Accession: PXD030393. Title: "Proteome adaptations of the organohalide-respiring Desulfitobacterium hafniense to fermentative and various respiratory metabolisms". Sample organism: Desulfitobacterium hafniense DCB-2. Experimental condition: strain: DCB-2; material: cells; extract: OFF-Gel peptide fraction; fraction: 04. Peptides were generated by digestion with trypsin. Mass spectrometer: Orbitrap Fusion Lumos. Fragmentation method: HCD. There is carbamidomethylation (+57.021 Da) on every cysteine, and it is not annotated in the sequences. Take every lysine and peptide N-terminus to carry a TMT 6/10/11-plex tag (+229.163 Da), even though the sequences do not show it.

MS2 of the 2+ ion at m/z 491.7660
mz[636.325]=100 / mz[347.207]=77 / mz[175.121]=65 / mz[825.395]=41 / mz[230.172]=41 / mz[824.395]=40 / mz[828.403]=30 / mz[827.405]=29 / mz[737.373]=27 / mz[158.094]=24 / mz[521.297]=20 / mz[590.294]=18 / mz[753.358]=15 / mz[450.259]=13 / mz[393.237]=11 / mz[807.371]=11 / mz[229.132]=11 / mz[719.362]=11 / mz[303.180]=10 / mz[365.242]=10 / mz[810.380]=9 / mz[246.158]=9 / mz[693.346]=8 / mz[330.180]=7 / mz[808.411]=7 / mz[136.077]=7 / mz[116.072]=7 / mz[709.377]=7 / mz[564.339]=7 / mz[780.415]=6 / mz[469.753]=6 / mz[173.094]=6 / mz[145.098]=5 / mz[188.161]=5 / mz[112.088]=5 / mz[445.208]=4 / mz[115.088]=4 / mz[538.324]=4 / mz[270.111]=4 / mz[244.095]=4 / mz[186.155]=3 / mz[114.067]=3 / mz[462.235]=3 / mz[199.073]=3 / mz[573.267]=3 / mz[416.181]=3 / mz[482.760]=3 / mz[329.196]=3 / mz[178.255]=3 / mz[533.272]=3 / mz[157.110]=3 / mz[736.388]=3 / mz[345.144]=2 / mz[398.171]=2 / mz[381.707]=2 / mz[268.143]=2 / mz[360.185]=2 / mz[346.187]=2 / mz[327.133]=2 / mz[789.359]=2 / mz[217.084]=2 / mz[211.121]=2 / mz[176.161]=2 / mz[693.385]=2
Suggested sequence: YGADTAR
Estimated probability: 0.99
Mods: only the fixed ones | Precursor mass error: +9.4 ppm | Bond coverage: 6 of 6 | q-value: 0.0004 | From protein: Leucine--tRNA ligase (leuS, B8FUR3) | Observed mass: 981.517 Da
Peak assignments: 112.09 = R-NH3 immonium, 136.08 = Y immonium, 145.10 = internal TA-CO, 157.11 = y1-H2O, 158.09 = y1-NH3, 173.09 = internal TA, 175.12 = y1, 199.07 = internal DT-H2O, 217.08 = internal DT, 229.13 = y2-NH3, 230.17 = cleaved tag, 244.10 = internal GAD, 246.16 = y2, 329.20 = y3-H2O, 330.18 = y3-NH3, 345.14 = internal GADT, 347.21 = y3, 365.24 = a1, 393.24 = b1, 445.21 = y4-NH3, 450.26 = b2, 462.24 = y4, 482.76 = precursor-H2O++, 521.30 = b3, 533.27 = y5, 573.27 = y6-NH3, 590.29 = y6, 636.33 = b4, 709.38 = a5, 719.36 = b5-H2O, 737.37 = b5, 780.42 = a6, 808.41 = b6